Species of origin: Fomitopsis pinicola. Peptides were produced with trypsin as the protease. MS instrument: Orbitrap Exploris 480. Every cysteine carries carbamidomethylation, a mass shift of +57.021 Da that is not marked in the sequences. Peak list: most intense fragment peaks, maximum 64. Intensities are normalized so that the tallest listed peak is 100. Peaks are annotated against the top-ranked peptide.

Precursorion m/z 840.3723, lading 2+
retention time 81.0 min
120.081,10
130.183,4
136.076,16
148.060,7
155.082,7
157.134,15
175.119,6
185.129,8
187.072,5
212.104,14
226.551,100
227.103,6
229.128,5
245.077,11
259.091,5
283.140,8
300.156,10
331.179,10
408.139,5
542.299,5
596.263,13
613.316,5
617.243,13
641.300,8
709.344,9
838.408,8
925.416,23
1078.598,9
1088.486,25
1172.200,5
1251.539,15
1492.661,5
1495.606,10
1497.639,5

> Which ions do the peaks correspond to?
{"immonium F": 120.081, "immonium Y": 136.076, "a2": 157.134, "y1": 175.119, "b2": 185.129, "b3": 300.156, "internal DEY": 408.139, "y5": 596.263, "y6": 709.344, "y8": 925.416, "y9": 1088.486, "y10": 1251.539, "y12": 1495.606}

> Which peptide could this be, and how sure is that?
AIDEYYSEIFCGGR
How sure: 0.99
Close rivals: nothing close

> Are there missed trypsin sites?
There are none.

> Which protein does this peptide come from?
Inositol-3-phosphate synthase (DAEQUDRAFT_723081, A0A165SRD0, Daedalea quercina), residues 441 to 454 (shared; other genes: 1).

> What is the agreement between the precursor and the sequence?
Compared with the calculated m/z (840.3721), the error amounts to +0.2 ppm.

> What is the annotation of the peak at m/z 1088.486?
m/z 1088.486 = y9; the last 9 residues (YSEIFCGGR), charge 1+.